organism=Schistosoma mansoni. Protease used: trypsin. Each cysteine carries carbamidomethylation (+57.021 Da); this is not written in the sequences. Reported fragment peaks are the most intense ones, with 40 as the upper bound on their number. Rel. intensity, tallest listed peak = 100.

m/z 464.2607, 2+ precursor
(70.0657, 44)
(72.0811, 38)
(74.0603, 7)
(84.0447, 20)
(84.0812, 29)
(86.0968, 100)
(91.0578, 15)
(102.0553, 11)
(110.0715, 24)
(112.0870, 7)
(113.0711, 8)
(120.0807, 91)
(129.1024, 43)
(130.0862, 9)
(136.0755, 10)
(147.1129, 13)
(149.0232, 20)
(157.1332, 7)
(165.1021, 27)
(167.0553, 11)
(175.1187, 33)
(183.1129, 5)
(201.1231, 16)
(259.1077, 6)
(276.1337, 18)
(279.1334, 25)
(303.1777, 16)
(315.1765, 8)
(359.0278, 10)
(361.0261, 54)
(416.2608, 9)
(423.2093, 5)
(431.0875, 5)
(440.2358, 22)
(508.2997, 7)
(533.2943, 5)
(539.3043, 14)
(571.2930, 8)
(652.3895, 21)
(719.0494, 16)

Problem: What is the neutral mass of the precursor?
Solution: It comes to 926.507 Da, via (m/z − 1.00728) × 2.

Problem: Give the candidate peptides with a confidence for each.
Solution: FQLVHQR (confidence 0.99)

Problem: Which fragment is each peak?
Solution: 175.1187 -> y1; 303.1777 -> y2; 440.2358 -> y3; 539.3043 -> y4; 652.3895 -> y5; 276.1337 -> b2; 423.2093 -> y3-NH3; 259.1077 -> b2-NH3; 72.0811 -> Imm-V; 84.0447 -> Imm-Q-NH3; 86.0968 -> Imm-L/I; 110.0715 -> Imm-H; 112.0870 -> Imm-R-NH3; 120.0807 -> Imm-F

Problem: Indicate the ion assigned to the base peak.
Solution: The peak at m/z 86.0968 is assigned to Imm-L/I, which represents the immonium ion of leucine or isoleucine.

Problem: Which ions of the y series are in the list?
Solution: y1, y2, y3, y4 and y5.